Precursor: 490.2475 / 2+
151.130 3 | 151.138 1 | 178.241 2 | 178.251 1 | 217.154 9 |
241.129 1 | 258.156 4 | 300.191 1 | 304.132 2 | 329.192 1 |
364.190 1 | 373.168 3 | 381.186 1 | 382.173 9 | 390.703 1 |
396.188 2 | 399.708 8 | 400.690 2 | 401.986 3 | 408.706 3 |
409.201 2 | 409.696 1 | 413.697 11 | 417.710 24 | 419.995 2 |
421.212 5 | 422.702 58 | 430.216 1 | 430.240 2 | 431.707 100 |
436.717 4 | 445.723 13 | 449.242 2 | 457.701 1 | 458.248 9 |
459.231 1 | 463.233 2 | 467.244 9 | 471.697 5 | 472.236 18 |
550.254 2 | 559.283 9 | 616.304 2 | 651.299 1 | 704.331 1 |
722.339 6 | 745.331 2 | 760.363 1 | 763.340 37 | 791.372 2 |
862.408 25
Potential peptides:
1. TRATEGM[Oxidation]VV, probability 99%
Modified residues: oxidation on M7
Chemical formula: C39H70N12O15S
Calculated mass: 978.4804 Da
Precursor error: +0.0 ppm
Cleavages seen: 7 of 8
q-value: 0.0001
Protein match: Proteasome subunit beta type-7 (PSMB7, Q99436)
Protein positions: 61-69
Organism: Homo sapiens
Assigned peaks: y2 (217.154); y3 (364.190); y4 (421.212); y5 (550.254); y6 (651.299); y7 (722.339); b2 (258.156); b3 (329.192); b4 (430.240); b5 (559.283); b6 (616.304); b7 (763.340); b7 2+ (382.173); b8 (862.408); b8 2+ (431.707); y3-CH4SO (300.191); y7-H2O (704.331); b2-NH3 (241.129); b7-H2O (745.331); b7-H2O 2+ (373.168); b8-H2O 2+ (422.702); precursor-CH4SO 2+ (458.248); int(GM[Oxidation]V) (304.132)

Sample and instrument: The biological material was derived from Homo sapiens. The peptides were not produced by a protease digestion step. Fragmentation was done with CID.